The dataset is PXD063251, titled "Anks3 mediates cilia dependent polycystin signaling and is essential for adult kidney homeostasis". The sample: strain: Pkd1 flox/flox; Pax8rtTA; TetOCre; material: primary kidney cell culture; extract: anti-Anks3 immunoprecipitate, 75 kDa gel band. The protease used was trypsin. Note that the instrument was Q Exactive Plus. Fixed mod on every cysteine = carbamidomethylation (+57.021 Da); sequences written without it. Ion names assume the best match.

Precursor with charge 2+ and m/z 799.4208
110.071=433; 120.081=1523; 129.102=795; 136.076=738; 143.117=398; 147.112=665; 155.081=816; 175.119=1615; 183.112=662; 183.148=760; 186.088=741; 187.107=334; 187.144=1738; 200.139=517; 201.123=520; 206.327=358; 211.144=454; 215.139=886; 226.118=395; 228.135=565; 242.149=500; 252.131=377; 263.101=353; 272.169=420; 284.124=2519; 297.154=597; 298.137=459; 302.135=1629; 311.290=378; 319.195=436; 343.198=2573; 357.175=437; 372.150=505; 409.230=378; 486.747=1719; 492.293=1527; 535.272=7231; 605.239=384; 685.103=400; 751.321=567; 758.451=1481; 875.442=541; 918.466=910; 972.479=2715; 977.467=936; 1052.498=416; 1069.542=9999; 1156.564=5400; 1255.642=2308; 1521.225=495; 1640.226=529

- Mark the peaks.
  120.081 immonium F; 155.081 internal PG; 175.119 y1; 187.107 internal VS; 187.144 a2; 200.139 internal QV-CO; 215.139 b2; 228.135 internal QV; 242.149 internal LQ; 343.198 b3; 486.747 y10^2; 492.293 y4; 535.272 y11^2; 875.442 y9; 972.479 y10; 1069.542 y11; 1156.564 y12; 1255.642 y13

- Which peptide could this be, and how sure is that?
  1. TLQVSPPGGGPDVAFR: 99%

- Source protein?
  Kinesin-like protein (Kif12, A0A097ZP89), residues 55 to 70.